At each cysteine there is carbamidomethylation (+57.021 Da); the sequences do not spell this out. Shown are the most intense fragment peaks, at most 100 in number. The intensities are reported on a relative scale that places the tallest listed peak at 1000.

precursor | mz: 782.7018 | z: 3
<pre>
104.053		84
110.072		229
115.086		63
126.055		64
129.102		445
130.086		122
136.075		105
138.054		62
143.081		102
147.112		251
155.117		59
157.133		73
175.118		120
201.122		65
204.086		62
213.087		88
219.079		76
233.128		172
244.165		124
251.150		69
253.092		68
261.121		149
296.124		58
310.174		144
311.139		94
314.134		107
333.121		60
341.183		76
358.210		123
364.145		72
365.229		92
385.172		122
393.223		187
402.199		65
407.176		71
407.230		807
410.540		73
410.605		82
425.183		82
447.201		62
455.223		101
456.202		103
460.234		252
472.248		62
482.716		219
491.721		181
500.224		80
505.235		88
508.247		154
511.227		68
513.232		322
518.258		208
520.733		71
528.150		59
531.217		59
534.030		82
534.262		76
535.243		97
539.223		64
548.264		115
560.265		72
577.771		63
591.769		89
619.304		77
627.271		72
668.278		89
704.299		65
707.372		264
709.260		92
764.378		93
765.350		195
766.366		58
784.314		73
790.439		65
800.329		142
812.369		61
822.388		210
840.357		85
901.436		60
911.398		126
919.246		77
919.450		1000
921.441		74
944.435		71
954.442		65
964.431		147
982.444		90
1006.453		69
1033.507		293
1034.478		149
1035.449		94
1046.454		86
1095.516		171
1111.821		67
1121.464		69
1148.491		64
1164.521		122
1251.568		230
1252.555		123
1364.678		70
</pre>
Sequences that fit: {"AAIHDCDKAISMNPDTAQPYK": "very strong"}
Mods: only the fixed ones; Explained intensity: 62%; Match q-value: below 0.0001; Residues whose order the peaks leave open: I3-H4, D7-K8, T16-Q18
Marked peaks:
* 104.053 = immonium M
* 110.072 = immonium H
* 115.086 = a(2)
* 129.102 = y(1)-H2O
* 130.086 = y(1)-NH3
* 136.075 = immonium Y
* 143.081 = b(2)
* 147.112 = y(1)
* 201.122 = IS internal
* 213.087 = PD internal
* 219.079 = SM internal
* 233.128 = PY-CO internal
* 251.150 = IH internal
* 253.092 = HD internal
* 261.121 = PY internal
* 296.124 = PDT-H2O internal
* 310.174 = y(2)
* 314.134 = PDT internal
* 333.121 = SMN internal
* 365.229 = a(4)
* 385.172 = PDTA internal
* 393.223 = b(4)
* 407.230 = y(3)
* 447.201 = b(8)-H2O^2
* 456.202 = b(8)^2
* 460.234 = y(8)^2
* 482.716 = b(9)-H2O^2
* 491.721 = b(9)^2
* 508.247 = b(5)
* 518.258 = y(4)-NH3
* 528.150 = HDCD internal
* 548.264 = b(10)^2
* 668.278 = b(6)
* 707.372 = y(6)
* 822.388 = y(7)
* 901.436 = y(8)-H2O
* 911.398 = b(8)
* 919.450 = y(8)
* 954.442 = a(9)
* 964.431 = b(9)-H2O
* 982.444 = b(9)
* 1033.507 = y(9)
* 1095.516 = b(10)
* 1164.521 = y(10)
* 1251.568 = y(11)

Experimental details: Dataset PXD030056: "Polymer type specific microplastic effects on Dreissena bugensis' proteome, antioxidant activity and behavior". The sample is from Dreissena rostriformis bugensis. Recorded for this sample: material: digestive gland. Cleavage enzyme: trypsin. Mass spectrometer: Q Exactive HF-X.